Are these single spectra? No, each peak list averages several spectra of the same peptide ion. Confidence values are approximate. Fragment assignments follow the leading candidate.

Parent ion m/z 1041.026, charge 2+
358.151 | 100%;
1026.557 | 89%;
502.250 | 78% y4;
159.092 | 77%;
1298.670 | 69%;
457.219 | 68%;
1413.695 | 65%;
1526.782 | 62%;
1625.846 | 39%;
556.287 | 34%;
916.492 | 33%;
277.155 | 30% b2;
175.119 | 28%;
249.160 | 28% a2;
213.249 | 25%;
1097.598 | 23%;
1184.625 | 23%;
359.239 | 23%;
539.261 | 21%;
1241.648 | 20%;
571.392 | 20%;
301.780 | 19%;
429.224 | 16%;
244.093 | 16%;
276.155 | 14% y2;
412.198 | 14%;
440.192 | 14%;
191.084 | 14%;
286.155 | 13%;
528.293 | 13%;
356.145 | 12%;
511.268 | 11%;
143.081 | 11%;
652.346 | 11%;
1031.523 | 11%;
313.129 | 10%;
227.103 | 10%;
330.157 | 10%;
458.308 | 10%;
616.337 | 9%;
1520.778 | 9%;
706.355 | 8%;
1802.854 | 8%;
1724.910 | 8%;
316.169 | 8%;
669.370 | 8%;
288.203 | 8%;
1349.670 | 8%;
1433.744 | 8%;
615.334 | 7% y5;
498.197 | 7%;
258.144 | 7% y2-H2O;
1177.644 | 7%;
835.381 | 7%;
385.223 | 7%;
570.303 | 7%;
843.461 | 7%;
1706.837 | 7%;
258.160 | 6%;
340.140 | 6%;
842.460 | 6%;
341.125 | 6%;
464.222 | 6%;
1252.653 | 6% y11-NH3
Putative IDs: {"YLVDASYQQAVN[Deamidated]LLPEEK": "moderate, 70%", "YLVDASYQQ[Deamidated]AVNLLPEEK": "very weak, 15%", "YLVDASYQ[Deamidated]QAVNLLPEEK": "very weak, 5%"}
From protein: Uncharacterized protein YjbR (yjbR, P0AF50)
Species: Escherichia coli

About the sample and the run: Sample from Escherichia coli. Fragment ions were generated by HCD.